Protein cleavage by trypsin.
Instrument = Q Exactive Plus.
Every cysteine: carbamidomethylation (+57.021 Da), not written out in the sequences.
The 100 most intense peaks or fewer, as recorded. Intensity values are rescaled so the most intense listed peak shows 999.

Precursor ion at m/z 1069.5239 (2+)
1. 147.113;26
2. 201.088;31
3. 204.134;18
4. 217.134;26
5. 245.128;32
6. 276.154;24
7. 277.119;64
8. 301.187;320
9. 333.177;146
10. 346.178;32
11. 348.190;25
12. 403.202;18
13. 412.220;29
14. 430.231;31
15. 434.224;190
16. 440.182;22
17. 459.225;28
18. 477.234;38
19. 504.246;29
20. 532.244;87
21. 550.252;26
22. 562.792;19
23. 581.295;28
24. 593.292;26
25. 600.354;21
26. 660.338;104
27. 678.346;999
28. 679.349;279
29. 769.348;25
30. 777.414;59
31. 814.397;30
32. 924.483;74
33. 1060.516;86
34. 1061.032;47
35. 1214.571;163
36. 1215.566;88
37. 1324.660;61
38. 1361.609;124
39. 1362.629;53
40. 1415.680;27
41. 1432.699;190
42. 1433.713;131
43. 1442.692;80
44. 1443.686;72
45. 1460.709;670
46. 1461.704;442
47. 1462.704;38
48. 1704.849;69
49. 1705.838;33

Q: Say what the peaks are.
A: y1+ +K = 147.113, y2+ +E = 276.154, y3+ +G = 333.177, y4+ +T = 434.224, y5+ +F = 581.295, y6+ +P = 678.346, y7+ +V = 777.414, y8+ +F = 924.483, y11+ +RED = 1324.660, b2+ +EA = 201.088, b7+ = 814.397, b10+ +RED = 1214.571, b12+ +FV = 1460.709, y6-H2O+ = 660.338, b12-H2O+ = 1442.692, a12+ = 1432.699, prec-H2O++ = 1060.516, PF-CO internal = 217.134, PF internal = 245.128, PFT internal = 346.178, DFVP internal = 459.225, PFTGE internal = 532.244, y6+ 13C = 679.349, b10+ 13C = 1215.566, a12+ 13C = 1433.713, b12-H2O+ 13C = 1443.686, b12+ 13C = 1461.704, b12+ 13C2 = 1462.704

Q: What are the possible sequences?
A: EALEQKDREDFVPFTGEK (prob. 99%)

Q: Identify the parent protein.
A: Tropomodulin-2 (Tmod2, Q9JKK7), residues 76 to 93.

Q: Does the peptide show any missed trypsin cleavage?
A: Count: 2. Location: after K6 and R8.

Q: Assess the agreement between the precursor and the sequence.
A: With a calculated m/z of 1069.5237, the error comes to +0.2 ppm.